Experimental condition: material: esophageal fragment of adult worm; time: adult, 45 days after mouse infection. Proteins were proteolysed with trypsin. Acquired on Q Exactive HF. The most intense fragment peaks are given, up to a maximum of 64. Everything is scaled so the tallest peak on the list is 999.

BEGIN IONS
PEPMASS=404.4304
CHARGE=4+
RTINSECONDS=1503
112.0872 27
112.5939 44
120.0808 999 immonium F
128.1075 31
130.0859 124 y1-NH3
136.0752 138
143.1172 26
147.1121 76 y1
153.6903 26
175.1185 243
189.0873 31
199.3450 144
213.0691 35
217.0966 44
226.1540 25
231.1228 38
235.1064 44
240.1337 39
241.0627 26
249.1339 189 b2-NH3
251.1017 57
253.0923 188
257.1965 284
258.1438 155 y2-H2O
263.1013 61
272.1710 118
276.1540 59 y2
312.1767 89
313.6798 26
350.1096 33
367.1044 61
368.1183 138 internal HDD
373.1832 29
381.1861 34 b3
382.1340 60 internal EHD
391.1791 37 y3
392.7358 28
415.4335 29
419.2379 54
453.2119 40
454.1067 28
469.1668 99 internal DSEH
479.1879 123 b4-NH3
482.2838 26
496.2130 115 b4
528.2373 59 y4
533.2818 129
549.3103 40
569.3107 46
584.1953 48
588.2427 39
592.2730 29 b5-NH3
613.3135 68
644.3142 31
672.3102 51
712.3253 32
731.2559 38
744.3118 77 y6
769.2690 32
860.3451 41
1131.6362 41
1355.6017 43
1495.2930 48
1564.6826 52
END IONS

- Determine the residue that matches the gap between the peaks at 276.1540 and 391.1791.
  Taking the difference yields 115.0251, in agreement with aspartate (D), residue mass 115.0269.

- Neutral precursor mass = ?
  The neutral mass is 1613.692 Da, from (m/z − 1.00728) × 4.

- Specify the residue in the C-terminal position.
  K (lysine).

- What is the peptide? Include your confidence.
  {"KHDDIFDSEHDEK": 0.99}